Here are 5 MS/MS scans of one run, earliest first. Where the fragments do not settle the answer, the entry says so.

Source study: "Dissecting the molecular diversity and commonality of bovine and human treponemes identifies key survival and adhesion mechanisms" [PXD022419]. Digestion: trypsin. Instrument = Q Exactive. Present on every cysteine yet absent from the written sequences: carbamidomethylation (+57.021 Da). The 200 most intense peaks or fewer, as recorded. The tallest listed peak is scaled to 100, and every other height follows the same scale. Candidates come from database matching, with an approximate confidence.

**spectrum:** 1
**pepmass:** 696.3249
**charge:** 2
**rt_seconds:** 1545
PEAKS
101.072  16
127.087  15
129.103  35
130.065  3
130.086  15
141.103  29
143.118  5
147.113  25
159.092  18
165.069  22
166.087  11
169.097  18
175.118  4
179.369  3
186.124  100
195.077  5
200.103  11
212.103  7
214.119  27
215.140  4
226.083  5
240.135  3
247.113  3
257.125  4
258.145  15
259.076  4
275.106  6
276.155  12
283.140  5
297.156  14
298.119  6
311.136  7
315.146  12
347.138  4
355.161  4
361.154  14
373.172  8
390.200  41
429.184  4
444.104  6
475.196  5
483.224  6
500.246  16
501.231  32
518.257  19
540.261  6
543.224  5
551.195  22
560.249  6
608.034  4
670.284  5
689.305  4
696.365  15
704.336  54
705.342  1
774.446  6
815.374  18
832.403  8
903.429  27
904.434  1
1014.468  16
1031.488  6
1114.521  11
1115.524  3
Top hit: NVM(+15.99)QAQWQNEK (prob. 0.99)
Identified fragments: y1 (147.113); y2 (276.155); y3 (390.200); y4 (518.257); y5 (704.336); y6 (832.403); y7 (903.429); y8 (1031.488); b2 (214.119); b3 (361.154); b5 (560.249); y1-H2O (129.103); y1-NH3 (130.086); y2-H2O (258.145); y3-NH3 (373.172); y4-H2O (500.246); y4-NH3 (501.231); y6-NH3 (815.374); y8-NH3 (1014.468); y9-CH4SO (1114.521); b3-CH4SO (297.156); b5-NH3 (543.224); a2 (186.124); int(QA) (200.103); int(VM(+15.99)) (247.113); int(QW) (315.146); int(M(+15.99)QA) (347.138); int(M(+15.99)QAQ) (475.196); imm Q (101.072); imm W (159.092); y5 iso1 (705.342); y7 iso1 (904.434); y9-CH4SO iso1 (1115.524)

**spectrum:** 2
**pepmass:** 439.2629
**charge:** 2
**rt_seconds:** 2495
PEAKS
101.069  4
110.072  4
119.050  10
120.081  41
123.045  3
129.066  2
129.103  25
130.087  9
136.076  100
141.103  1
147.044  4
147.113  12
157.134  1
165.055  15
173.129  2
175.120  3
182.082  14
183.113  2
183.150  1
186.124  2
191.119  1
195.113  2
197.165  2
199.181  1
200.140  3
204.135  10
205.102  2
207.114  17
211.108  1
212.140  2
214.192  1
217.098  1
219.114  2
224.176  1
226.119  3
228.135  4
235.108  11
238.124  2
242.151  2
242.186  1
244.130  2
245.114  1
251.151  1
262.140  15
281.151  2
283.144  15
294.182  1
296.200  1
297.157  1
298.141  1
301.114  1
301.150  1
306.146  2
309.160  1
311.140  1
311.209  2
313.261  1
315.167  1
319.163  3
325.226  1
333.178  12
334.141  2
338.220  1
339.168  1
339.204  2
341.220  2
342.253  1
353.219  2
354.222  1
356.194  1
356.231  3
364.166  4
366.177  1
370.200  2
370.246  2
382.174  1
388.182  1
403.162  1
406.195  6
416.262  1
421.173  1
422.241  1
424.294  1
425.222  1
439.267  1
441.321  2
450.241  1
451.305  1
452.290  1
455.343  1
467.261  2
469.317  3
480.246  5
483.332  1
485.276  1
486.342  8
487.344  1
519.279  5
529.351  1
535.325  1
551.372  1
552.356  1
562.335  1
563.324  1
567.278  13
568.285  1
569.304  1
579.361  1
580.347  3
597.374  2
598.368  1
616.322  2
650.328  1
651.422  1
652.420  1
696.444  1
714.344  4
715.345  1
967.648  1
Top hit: QVLKDFK (prob. 0.60); or QVLKFDK (prob. 0.25); or none of these (prob. 0.15)
These differ by one swap of neighbours.
Identified fragments for the leading candidate: y1 (147.113); y2 (294.182); b2 (228.135); b3 (341.220); b4 (469.317); y1-H2O (129.103); y1-NH3 (130.087); b2-NH3 (211.108); b4-H2O (451.305); b4-NH3 (452.290); a1 (101.069); a2 (200.140); a4 (441.321); imm F (120.081)
Looks chimeric with: YFSFADK, 2+, precursor 439.21. Ions: y2 (262.140); b2 (311.140); y3 (333.178); y4 (480.246); y5 (567.278); y6 (714.344)

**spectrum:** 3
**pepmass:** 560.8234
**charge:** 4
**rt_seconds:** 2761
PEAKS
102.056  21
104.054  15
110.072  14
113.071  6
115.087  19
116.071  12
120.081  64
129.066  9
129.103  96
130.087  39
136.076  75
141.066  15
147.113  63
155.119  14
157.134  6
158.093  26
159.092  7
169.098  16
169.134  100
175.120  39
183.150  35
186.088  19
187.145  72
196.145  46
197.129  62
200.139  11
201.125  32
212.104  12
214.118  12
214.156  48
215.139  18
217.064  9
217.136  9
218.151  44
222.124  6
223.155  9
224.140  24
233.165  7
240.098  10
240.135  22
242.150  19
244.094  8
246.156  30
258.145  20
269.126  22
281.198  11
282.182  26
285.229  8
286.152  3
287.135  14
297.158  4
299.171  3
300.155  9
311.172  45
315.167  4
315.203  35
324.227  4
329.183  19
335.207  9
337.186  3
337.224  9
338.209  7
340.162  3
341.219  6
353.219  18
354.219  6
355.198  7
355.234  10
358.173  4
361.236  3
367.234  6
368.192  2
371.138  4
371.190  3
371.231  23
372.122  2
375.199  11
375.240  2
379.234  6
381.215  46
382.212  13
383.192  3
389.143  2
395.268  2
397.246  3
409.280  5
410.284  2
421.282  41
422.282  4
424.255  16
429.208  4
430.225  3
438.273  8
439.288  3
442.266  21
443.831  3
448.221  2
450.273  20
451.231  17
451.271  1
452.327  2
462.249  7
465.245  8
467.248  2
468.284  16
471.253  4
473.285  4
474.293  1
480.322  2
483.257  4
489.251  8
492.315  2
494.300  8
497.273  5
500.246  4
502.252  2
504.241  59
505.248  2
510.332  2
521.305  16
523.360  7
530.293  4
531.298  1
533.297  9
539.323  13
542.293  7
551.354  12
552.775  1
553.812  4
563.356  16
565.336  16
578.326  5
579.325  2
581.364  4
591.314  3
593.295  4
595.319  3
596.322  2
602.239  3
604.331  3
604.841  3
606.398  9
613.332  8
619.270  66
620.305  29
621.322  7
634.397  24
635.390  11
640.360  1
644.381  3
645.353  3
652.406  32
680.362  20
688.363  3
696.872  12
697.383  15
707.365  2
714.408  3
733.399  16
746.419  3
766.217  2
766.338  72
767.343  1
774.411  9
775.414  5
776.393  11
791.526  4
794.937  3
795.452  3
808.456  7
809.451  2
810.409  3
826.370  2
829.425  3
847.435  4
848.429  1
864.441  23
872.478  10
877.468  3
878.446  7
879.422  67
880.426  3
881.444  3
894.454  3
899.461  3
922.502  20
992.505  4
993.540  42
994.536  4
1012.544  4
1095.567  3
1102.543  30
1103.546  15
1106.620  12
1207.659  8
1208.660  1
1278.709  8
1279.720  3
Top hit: EKLPLAPVNATLANKDAIYAK (prob. 0.99)
Identified fragments: y1 (147.113); y2 (218.151); y3 (381.215); y4 (494.300); y5 (565.336); y6 (680.362); y7 (808.456); y8 (922.502); y9 (993.540); y9²⁺ (497.273); y10 (1106.620); y10²⁺ (553.812); y12 (1278.709); y14²⁺ (746.419); y15²⁺ (794.937); y15³⁺ (530.293); b2 (258.145); b3 (371.231); b4 (468.284); b5 (581.364); b6 (652.406); y1-H2O (129.103); y1-NH3 (130.087); y2-H2O (200.139); y2-NH3 (201.125); y13-NH3²⁺ (688.363); b2-H2O (240.135); b3-H2O (353.219); b4-H2O (450.273); b5-H2O (563.356); b5-H2O²⁺ (282.182); b6-H2O (634.397); a1 (102.056); int(NAT-H2O) (269.126); int(NAT) (287.135); int(LAN) (299.171); int(DAI) (300.155); int(PVN) (311.172); int(KDA) (315.167); int(LPL) (324.227); int(NKD) (358.173); int(PLAP) (379.234); int(APVN) (382.212); int(LPLA) (395.268); int(ANKD) (429.208); int(KLPL) (452.327); int(PVNAT) (483.257); imm Y (136.076); b3-H2O iso1 (354.219); y9 iso1 (994.536); y12 iso1 (1279.720)

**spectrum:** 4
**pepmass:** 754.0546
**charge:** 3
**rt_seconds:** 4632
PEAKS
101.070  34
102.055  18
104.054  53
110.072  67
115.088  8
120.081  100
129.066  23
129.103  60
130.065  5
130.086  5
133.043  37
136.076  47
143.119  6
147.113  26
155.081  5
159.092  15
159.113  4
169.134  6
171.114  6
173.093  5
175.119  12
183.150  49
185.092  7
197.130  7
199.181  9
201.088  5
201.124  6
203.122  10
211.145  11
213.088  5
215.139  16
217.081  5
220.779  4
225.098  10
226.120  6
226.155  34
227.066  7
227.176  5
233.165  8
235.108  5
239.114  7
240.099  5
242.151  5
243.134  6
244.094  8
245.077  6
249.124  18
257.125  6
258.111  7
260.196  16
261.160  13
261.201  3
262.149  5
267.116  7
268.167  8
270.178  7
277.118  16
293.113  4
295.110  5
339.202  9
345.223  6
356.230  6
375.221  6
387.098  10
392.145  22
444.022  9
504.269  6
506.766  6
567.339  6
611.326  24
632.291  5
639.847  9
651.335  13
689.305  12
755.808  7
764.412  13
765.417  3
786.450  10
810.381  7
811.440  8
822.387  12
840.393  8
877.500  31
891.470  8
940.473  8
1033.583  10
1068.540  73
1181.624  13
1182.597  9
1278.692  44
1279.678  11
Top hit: EDCPKPIMQQGVLLFEDLK (prob. 0.99)
Identified fragments: y1 (147.113); y2 (260.196); y3 (375.221); y4 (504.269); y5 (651.335); y6 (764.412); y7 (877.500); y9 (1033.583); b2 (245.077); b7 (840.393); y1-H2O (129.103); y1-NH3 (130.086); b2-H2O (227.066); b3-H2O (387.098); b7-H2O (822.387); a1 (102.055); a2 (217.081); int(FED) (392.145); imm Q (101.070); imm M (104.054); imm F (120.081); imm C(cam) (133.043); y2 iso1 (261.201); y6 iso1 (765.417)
Looks chimeric with: HSDNKIDFQEYMVMPIGAESIHEAVR, 4+, precursor 754.87. Ions: y1 (175.119); b2 (225.098); y3 (345.223); y5 (611.326); y7 (811.440); y10 (1068.540); y11 (1181.624)

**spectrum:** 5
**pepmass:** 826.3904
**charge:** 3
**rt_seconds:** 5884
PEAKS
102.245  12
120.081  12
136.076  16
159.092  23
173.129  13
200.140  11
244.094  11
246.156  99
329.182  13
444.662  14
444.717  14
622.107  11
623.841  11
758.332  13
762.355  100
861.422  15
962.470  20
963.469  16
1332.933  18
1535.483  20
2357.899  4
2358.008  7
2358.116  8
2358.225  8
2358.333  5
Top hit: MENVHFNVTSEGGLTVGGTWDAR (prob. 0.60); or none of these (prob. 0.40)
Identified fragments: y2 (246.156); y7 (762.355); y8 (861.422); y9 (962.470); b6 (758.332); int(EN) (244.094); int(GGLT) (329.182); imm F (120.081); imm W (159.092); y9 iso1 (963.469)